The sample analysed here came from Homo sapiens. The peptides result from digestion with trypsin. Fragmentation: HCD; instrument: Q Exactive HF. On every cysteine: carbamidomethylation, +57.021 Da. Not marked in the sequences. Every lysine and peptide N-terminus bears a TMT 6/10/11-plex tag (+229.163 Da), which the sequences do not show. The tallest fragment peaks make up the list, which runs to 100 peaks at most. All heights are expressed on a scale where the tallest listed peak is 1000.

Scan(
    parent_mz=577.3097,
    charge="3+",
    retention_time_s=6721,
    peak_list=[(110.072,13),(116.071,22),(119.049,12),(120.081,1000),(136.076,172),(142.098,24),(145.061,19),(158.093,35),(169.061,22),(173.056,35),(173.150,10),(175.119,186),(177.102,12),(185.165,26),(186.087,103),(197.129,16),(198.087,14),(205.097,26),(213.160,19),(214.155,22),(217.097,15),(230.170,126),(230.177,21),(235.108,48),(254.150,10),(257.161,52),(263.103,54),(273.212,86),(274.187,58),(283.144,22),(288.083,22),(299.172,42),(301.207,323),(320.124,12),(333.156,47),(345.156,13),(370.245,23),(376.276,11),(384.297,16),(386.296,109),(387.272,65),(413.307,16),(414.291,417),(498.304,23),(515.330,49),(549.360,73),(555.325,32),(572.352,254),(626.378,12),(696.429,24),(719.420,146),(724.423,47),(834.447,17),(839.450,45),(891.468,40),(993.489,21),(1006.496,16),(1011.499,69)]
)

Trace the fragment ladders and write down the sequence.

The neutral mass calculated from the precursor m/z 577.3097 and charge 3+ is 1728.907 Da.

From a start of water plus a proton (19.018), the y ions read from the C-terminal end:
y1 175.119: +156.101 = R
y2 274.187: +99.068 = V
y3 387.272: +113.085 = L/I
y4 515.330: +128.058 = Q
y5 572.352: +57.022 = G
y6 719.420: +147.068 = F
y7 834.447: +115.027 = D
y8 891.468: +57.021 = G
y9 1006.496: +115.028 = D
Remaining mass between the last y ion and MH+: 723.42 = residues not identified by this step

b ladder, starting at 1.007 for a proton, read from the N-terminus:
b1 301.207: +300.200 = A with the terminal +229.16
b2 414.291: +113.084 = L/I
b4 724.423: +310.132 = maybe F + Y; order not shown
b5 839.450: +115.027 = D
b7 1011.499: +172.049 = maybe D + G; order not shown

Partial sequence: AL[310.132 Da]DGDFGQLVR. Mass does not tell L from I, so L stands for either.

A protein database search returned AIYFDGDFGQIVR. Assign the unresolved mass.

YF accounts for the 310.132 gap (calc. 310.132).
Total: 1728.904 Da calculated, 1728.907 Da from the precursor.

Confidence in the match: confident, 99%
Annotation: 175.119 = y1 +R, 274.187 = y2 +V, 387.272 = y3 +I, 515.330 = y4 +Q, 572.352 = y5 +G, 719.420 = y6 +F, 834.447 = y7 +D, 891.468 = y8 +G, 1006.496 = y9 +D, 301.207 = b1 +A, 414.291 = b2 +I, 724.423 = b4 +YF, 839.450 = b5 +D, 1011.499 = b7 +GD, 158.093 = y1-NH3, 257.161 = y2-NH3, 370.245 = y3-NH3, 498.304 = y4-NH3, 555.325 = y5-NH3, 993.489 = b7-H2O, 273.212 = a1, 386.296 = a2, 549.360 = a3, 696.429 = a4, 145.061 = internal DG-CO, 173.056 = internal DG, 177.102 = internal FG-CO, 185.165 = internal IV-CO, 186.087 = internal GQ, 205.097 = internal FG, 213.160 = internal IV, 235.108 = internal FD-CO, 263.103 = internal FD, 288.083 = internal DGD, 299.172 = internal GQI, 320.124 = internal FDG, 333.156 = internal FGQ, 120.081 = imm. F, 136.076 = imm. Y, 230.170 = tag ion